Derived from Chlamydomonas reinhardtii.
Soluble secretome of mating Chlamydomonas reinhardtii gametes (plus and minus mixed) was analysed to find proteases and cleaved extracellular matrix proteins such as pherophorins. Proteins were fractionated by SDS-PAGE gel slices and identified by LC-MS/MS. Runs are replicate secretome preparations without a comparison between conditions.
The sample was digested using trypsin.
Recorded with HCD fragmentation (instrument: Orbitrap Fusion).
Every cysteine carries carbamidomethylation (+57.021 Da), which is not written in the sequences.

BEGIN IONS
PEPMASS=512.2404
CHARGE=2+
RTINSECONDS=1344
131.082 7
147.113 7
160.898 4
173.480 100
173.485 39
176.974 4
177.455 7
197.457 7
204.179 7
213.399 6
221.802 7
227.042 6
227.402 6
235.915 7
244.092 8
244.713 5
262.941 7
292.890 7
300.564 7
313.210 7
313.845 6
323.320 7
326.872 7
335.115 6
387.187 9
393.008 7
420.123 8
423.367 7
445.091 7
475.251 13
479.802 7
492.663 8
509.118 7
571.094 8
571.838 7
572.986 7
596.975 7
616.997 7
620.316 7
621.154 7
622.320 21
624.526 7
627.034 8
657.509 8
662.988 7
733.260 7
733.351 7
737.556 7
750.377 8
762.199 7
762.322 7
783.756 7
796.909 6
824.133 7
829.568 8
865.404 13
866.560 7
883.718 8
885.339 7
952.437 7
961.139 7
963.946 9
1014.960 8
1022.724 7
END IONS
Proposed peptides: {"ASDQFAQEK": "firm"}
Formula: C43H66N12O17
Calculated mass: 1022.4669 Da
Precursor error: -0.6 ppm
Explained intensity: 15%
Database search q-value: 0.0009
Residues whose order the peaks leave open: A6-E8
Assignments: 622.320 (y5+); 865.404 (y7+); 475.251 (y4+); 387.187 (y3-NH3+); 750.377 (y6+); 952.437 (y8+); 733.351 (y6-NH3+); 147.113 (y1+); 131.082 (a2+)